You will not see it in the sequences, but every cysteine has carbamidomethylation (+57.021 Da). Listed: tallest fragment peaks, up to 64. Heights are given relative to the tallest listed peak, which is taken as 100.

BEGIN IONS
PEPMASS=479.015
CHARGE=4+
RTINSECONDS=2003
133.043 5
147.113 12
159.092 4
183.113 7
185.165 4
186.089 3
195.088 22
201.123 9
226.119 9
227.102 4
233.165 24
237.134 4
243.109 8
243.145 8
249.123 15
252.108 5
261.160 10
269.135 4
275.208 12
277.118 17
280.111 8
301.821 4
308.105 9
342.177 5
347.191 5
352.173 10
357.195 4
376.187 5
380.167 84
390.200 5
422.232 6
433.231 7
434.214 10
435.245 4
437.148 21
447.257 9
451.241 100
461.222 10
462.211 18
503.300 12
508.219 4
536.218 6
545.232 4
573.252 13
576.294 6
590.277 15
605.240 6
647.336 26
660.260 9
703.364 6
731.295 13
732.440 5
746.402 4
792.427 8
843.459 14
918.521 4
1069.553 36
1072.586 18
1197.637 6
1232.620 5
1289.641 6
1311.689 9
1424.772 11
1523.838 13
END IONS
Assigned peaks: 147.113 is y1+, 233.165 is a2+, 243.145 is b2-H2O+, 261.160 is b2+, 275.208 is y2+, 376.187 is internal FEV, 390.200 is b3+, 422.232 is y8++, 447.257 is y4+, 576.294 is y5+, 647.336 is y6+, 746.402 is y7+, 843.459 is y8+, 1069.553 is y10+, 1197.637 is y11+, 1311.689 is y12+, 1424.772 is y13+
Best match: IFEVINKPEPVAEGDKK - 0.99
Modifications: none; Matched intensity: 26%; Backbone bonds with an ion: 13 of 16; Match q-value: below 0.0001; Source protein: Histidine--tRNA ligase, mitochondrial (SMACR_05873, A0A8S8ZJA7); Protein positions: 358-374; Organism: Sordaria macrospora; Precursor neutral mass: 1912.031 Da; Peptide ends: one end was not made by the enzyme; Residues the ladder does not order: I1-F2, P8-E9, G14-D15

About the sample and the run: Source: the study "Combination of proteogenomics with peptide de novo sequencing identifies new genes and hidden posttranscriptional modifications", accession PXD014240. Source species: Sordaria macrospora. Recorded for this sample: strain: R19027 (wild type); genotype: wild type; genome: PRJNA391581; material: mycelium; time: 7 days; medium: BMM liquid medium; method: trypsin digestion, pH 8. Digestion was done with trypsin.